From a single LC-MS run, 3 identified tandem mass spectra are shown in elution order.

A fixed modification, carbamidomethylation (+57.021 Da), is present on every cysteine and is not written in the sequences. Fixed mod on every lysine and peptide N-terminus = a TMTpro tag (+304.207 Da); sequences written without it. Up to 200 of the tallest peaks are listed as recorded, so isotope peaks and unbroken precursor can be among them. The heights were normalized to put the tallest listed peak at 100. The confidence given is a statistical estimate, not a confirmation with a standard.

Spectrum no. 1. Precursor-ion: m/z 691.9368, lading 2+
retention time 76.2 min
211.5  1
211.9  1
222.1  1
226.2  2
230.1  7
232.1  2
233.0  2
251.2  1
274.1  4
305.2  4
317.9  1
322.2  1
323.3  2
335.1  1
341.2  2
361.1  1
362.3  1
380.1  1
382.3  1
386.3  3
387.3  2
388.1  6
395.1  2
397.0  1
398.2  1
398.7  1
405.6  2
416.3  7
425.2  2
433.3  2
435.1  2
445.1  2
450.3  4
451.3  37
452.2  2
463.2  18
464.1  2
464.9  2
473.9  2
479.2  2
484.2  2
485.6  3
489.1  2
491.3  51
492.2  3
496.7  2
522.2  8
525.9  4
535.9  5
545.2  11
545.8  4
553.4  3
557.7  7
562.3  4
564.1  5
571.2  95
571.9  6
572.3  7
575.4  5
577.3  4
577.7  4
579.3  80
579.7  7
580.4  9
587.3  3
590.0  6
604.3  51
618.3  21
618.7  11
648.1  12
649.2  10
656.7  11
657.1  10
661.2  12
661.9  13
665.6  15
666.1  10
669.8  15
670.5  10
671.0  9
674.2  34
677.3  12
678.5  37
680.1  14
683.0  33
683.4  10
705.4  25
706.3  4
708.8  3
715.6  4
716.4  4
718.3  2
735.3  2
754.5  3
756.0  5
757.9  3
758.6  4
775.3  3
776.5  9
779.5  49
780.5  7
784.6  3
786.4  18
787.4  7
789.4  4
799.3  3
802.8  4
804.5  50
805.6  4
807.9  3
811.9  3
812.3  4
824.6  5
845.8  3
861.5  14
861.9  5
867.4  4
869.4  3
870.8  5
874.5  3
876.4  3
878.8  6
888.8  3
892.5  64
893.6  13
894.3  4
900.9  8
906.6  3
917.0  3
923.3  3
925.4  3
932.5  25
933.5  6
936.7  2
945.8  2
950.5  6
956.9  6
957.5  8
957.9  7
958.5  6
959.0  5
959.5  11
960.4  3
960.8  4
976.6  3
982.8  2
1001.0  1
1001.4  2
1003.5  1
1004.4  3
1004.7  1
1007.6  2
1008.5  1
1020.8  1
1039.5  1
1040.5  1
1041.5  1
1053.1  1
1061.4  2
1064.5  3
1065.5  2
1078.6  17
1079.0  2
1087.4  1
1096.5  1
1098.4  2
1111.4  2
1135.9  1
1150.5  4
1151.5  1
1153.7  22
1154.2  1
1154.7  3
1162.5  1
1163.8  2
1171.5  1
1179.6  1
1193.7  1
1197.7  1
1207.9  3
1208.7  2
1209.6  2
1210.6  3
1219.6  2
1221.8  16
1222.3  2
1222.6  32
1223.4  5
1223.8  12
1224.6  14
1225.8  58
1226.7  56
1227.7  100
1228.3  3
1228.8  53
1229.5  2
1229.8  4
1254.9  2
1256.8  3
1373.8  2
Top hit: WLTVGAK - near certain
Modifications: only the fixed ones | Calculated mass: 1381.8579 Da | Bonds covered: 6 of 6 | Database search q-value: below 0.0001 | Precursor neutral mass: 1381.859 Da | Residues the ladder does not order: none
Peak identities: [(451.3, "y(1)"), (522.2, "y(2)"), (579.3, "y(3)"), (678.5, "y(4)"), (779.5, "y(5)"), (892.5, "y(6)"), (491.3, "b(1)"), (604.3, "b(2)"), (705.4, "b(3)"), (804.5, "b(4)"), (861.5, "b(5)"), (932.5, "b(6)"), (562.3, "y(3)-NH3"), (874.5, "y(6)-H2O"), (786.4, "b(4)-H2O"), (463.2, "a(1)"), (677.3, "a(3)"), (683.0, "p-H2O++"), (452.2, "y(1) isotope"), (492.2, "b(1) isotope"), (706.3, "b(3) isotope"), (780.5, "y(5) isotope"), (787.4, "b(4)-H2O isotope"), (805.6, "b(4) isotope"), (893.6, "y(6) isotope"), (933.5, "b(6) isotope")]

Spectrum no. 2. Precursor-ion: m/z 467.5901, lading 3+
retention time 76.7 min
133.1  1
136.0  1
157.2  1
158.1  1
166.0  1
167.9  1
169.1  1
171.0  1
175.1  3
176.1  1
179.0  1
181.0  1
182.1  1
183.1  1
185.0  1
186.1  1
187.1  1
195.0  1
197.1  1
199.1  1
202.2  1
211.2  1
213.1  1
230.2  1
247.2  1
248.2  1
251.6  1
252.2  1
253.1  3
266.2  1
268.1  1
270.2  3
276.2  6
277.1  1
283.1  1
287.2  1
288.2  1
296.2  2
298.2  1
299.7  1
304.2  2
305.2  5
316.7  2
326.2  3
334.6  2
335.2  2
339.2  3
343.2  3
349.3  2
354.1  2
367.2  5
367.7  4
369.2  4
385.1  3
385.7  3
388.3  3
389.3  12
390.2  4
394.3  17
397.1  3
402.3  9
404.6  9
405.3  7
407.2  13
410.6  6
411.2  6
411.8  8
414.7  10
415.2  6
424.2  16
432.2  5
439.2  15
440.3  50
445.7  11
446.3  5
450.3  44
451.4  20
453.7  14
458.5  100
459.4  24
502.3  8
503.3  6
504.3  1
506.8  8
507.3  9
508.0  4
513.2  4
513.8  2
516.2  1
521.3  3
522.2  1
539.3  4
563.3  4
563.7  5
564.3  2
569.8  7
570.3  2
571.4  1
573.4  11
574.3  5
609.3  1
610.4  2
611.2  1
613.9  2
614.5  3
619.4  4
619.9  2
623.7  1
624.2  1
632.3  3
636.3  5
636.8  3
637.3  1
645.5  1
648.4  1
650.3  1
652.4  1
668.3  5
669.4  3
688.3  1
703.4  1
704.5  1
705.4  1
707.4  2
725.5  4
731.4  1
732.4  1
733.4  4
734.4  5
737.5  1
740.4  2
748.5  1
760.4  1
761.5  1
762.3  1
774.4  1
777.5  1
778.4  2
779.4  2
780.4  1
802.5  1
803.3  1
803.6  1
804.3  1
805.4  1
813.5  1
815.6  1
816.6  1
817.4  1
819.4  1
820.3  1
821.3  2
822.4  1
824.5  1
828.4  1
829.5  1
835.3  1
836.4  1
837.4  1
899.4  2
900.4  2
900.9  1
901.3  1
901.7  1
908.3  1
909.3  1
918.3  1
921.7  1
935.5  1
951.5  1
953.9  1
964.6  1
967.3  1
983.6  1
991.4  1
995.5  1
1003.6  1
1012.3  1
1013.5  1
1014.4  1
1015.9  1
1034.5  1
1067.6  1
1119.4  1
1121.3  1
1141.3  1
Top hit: ESFCALLTR - very likely
Modifications: only the fixed ones | Calculated mass: 1399.7454 Da | Bonds covered: 7 of 8 | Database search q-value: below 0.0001 | Precursor neutral mass: 1399.748 Da | Residues the ladder does not order: E1-S2
Peak identities: [(175.1, "y(1)"), (276.2, "y(2)"), (389.3, "y(3)"), (502.3, "y(4)"), (573.4, "y(5)"), (733.4, "y(6)"), (367.2, "y(6)++"), (440.3, "y(7)++"), (521.3, "b(2)"), (668.3, "b(3)"), (414.7, "b(4)++"), (899.4, "b(5)"), (450.3, "b(5)++"), (506.8, "b(6)++"), (390.2, "y(3) isotope"), (522.2, "b(2) isotope"), (574.3, "y(5) isotope"), (669.4, "b(3) isotope")]

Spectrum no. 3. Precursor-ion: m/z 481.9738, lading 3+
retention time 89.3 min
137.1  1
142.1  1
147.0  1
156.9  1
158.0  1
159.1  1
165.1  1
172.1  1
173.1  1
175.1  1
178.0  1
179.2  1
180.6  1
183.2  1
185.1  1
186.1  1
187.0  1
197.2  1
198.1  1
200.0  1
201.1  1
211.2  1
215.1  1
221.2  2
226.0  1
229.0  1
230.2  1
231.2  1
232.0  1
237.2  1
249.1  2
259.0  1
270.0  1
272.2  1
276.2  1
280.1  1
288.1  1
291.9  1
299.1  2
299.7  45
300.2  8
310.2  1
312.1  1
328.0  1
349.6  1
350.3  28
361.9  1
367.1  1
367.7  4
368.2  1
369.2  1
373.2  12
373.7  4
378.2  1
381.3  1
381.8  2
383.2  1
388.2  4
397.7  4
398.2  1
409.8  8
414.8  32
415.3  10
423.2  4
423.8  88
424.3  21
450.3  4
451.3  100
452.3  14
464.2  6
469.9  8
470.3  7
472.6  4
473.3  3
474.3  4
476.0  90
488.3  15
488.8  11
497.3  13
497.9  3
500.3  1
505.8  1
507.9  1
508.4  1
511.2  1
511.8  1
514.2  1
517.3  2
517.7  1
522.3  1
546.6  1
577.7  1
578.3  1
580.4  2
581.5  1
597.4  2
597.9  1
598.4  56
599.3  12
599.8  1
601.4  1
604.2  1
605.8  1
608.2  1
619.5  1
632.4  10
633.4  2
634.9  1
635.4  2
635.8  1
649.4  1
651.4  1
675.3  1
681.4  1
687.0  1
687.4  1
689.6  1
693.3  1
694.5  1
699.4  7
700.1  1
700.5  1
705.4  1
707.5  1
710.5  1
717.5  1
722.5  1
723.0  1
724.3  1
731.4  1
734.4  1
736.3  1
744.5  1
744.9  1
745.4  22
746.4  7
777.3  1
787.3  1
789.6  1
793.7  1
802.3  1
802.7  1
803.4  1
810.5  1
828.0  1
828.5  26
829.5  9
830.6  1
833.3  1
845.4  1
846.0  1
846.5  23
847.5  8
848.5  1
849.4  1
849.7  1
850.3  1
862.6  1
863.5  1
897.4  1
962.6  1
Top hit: VLDLTFK - near certain
Modifications: only the fixed ones | Calculated mass: 1442.8994 Da | Bonds covered: 5 of 6 | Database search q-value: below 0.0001 | Precursor neutral mass: 1442.900 Da | Residues the ladder does not order: V1-L2
Peak identities: [(451.3, "y(1)"), (598.4, "y(2)"), (299.7, "y(2)++"), (699.4, "y(3)"), (350.3, "y(3)++"), (464.2, "y(5)++"), (517.3, "b(2)"), (632.4, "b(3)"), (745.4, "b(4)"), (373.2, "b(4)++"), (846.5, "b(5)"), (423.8, "b(5)++"), (497.3, "b(6)++"), (580.4, "y(2)-H2O"), (828.5, "b(5)-H2O"), (414.8, "b(5)-H2O++"), (488.3, "b(6)-H2O++"), (476.0, "p-H2O+++"), (452.3, "y(1) isotope"), (581.5, "y(2)-H2O isotope"), (599.3, "y(2) isotope"), (633.4, "b(3) isotope"), (746.4, "b(4) isotope"), (829.5, "b(5)-H2O isotope"), (847.5, "b(5) isotope")]

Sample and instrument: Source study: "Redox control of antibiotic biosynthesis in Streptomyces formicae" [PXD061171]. Sample: Streptomyces formicae. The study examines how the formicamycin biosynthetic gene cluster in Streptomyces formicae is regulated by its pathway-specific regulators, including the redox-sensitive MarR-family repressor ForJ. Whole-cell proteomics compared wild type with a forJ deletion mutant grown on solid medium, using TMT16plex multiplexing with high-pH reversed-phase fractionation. The sample: material: whole-cell biomass; medium: SFM agar; time: 5 days growth. The enzyme used for digestion was trypsin. Which instrument and fragmentation? Orbitrap Eclipse and CID. Fragments were measured at unit resolution, so match them within 0.5 m/z.